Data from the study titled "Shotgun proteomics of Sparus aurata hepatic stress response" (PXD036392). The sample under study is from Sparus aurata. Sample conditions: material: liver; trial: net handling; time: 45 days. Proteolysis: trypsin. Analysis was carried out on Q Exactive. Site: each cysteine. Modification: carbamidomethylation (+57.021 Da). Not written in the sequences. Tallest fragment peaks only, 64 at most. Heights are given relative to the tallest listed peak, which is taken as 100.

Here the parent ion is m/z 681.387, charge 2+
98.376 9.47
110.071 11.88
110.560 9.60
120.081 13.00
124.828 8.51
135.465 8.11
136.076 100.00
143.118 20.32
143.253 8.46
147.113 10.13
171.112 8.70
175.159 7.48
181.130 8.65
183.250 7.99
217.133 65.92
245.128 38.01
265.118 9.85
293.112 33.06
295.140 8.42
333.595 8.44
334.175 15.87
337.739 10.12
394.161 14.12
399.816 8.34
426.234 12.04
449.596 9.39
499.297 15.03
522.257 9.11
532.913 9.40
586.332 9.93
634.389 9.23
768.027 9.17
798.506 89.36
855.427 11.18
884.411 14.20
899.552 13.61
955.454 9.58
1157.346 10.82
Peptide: GIYETPGGTILLK
Assignment confidence: 0.90
Competing matches: -
Theoretical neutral mass: 1360.7602 Da
Matched intensity: 42%
Backbone bonds with an ion: 5 of 12
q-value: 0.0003
Organism: Sparus aurata
Residues the ladder does not order: G1-I2, P6-L12
Fragment assignments:
98.376 9.47 "n/a"
110.071 11.88 "n/a"
110.560 9.60 "n/a"
120.081 13.00 "n/a"
124.828 8.51 "n/a"
135.465 8.11 "n/a"
136.076 100.00 "imm Y"
143.118 20.32 "a2"
143.253 8.46 "n/a"
147.113 10.13 "y1"
171.112 8.70 "b2"
175.159 7.48 "n/a"
181.130 8.65 "n/a"
183.250 7.99 "n/a"
217.133 65.92 "n/a"
245.128 38.01 "n/a"
265.118 9.85 "n/a"
293.112 33.06 "n/a"
295.140 8.42 "n/a"
333.595 8.44 "n/a"
334.175 15.87 "b3"
337.739 10.12 "n/a"
394.161 14.12 "int(YET)"
399.816 8.34 "n/a"
426.234 12.04 "int(PGGTI)"
449.596 9.39 "n/a"
499.297 15.03 "n/a"
522.257 9.11 "n/a"
532.913 9.40 "n/a"
586.332 9.93 "n/a"
634.389 9.23 "n/a"
768.027 9.17 "n/a"
798.506 89.36 "y8"
855.427 11.18 "n/a"
884.411 14.20 "n/a"
899.552 13.61 "y9"
955.454 9.58 "n/a"
1157.346 10.82 "n/a"